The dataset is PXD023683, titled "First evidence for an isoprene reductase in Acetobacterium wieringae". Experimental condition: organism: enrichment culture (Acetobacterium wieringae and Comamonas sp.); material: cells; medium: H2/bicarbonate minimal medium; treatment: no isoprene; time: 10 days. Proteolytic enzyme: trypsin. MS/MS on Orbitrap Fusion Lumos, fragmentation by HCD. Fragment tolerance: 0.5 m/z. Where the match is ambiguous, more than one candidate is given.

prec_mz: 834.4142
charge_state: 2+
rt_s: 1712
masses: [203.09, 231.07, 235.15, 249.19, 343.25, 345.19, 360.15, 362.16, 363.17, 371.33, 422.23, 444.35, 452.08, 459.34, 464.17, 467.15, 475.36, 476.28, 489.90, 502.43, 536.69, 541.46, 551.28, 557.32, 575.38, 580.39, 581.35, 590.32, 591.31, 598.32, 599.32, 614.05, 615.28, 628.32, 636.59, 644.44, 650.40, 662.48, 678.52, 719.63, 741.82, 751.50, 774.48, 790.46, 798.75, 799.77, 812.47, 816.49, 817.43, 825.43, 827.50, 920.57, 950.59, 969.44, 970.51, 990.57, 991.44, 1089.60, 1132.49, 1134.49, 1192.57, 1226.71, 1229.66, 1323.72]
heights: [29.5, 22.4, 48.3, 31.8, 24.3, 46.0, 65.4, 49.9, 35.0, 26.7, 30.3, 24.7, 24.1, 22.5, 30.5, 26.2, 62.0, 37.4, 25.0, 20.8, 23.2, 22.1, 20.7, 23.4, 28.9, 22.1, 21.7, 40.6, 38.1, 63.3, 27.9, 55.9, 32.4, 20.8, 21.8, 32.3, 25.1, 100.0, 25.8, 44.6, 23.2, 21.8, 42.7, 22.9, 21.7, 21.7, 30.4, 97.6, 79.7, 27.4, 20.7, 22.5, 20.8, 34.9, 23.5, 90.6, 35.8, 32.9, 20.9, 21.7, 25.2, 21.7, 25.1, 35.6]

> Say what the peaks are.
{"827.50": "y7", "990.57": "y8", "1089.60": "y9", "1226.71": "y10", "614.05": "y10 2+", "1323.72": "y11", "662.48": "y11 2+", "719.63": "y12 2+", "231.07": "b2", "345.19": "b3", "489.90": "b8 2+", "1192.57": "b10", "459.34": "y4-NH3", "203.09": "a2", "551.28": "a5", "650.40": "a6", "825.43": "prec-H2O 2+", "991.44": "y8 iso1"}

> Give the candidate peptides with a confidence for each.
MVNPHVYHVDLSEK
Reliability: confident
Other possibilities: none

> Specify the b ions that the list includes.
b2, b3, b8 and b10.

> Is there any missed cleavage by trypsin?
Count: 0.